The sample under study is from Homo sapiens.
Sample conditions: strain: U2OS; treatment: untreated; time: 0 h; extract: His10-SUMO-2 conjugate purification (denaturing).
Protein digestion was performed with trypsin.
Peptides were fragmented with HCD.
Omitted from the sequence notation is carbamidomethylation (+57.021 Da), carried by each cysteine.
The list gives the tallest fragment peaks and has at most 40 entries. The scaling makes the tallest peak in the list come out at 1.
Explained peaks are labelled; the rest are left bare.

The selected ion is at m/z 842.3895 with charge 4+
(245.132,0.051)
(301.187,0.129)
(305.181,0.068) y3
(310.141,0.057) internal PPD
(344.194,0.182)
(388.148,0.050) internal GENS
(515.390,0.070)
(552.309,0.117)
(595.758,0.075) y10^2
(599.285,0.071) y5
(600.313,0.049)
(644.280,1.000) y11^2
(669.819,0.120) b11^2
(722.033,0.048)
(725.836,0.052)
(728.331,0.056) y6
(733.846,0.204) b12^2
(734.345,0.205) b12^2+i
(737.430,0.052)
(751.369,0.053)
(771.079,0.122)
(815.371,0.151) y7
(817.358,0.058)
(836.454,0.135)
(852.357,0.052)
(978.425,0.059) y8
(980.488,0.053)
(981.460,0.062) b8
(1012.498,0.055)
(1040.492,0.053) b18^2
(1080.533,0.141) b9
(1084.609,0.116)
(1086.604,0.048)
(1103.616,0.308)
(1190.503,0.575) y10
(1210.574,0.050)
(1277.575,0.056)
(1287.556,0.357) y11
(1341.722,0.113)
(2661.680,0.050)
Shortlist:
- [Carbamyl]-KDIDHETVVEEQIIGENSPPDYSEYMTGK, high, 90%
Molecular formula: C144H220N36O55S
Theoretical neutral mass: 3365.5245 Da